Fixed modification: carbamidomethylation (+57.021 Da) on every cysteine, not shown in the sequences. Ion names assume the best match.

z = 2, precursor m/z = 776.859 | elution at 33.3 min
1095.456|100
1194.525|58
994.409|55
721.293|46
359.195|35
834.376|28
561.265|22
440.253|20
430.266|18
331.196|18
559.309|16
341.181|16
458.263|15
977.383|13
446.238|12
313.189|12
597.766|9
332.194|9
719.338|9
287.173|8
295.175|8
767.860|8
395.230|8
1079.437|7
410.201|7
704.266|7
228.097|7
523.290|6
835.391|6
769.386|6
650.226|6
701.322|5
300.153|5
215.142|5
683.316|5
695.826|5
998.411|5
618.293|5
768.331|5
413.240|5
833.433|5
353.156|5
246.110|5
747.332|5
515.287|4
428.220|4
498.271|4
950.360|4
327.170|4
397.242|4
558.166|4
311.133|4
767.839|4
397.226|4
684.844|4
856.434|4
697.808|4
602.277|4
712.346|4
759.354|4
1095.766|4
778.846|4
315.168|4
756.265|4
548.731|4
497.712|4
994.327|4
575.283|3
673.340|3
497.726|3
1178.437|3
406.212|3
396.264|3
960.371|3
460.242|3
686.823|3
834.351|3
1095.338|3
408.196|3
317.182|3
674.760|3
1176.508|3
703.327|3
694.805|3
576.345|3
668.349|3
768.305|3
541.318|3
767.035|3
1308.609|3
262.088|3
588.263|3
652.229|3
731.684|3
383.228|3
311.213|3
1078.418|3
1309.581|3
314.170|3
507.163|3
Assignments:
228.097 b3-H2O
246.110 b3
262.088 internal TC
315.168 y3-NH3
331.196 a4
332.194 y3
341.181 b4-H2O
359.195 b4
430.266 a5
440.253 b5-H2O
446.238 y4
458.263 b5
497.712 y8(2+)
559.309 b6
561.265 y5
597.766 y10(2+)
695.826 y12-H2O(2+)
701.322 b7-H2O
704.266 y6-NH3
719.338 b7
721.293 y6
767.860 prec-H2O(2+)
834.376 y7
977.383 y8-NH3
994.409 y8
1078.418 y9-NH3
1095.456 y9
1176.508 y10-H2O
1194.525 y10
Proposed sequence: GSTIVTCICDNGQK
How sure: 0.99
Next best: none
Modified residues: only the fixed ones
Formula: C61H105N19O24S2
Backbone bonds with an ion: 9 of 13
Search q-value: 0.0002
Measured neutral mass: 1551.703 Da
Order not fixed by the main ion series: G1-T3, G12-K14

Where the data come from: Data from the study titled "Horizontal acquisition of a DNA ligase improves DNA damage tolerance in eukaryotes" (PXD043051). Derived from Adineta vaga. Recorded for this sample: material: whole animal soluble protein extract. The protein sample was treated with trypsin for digestion. MS used: timsTOF Pro.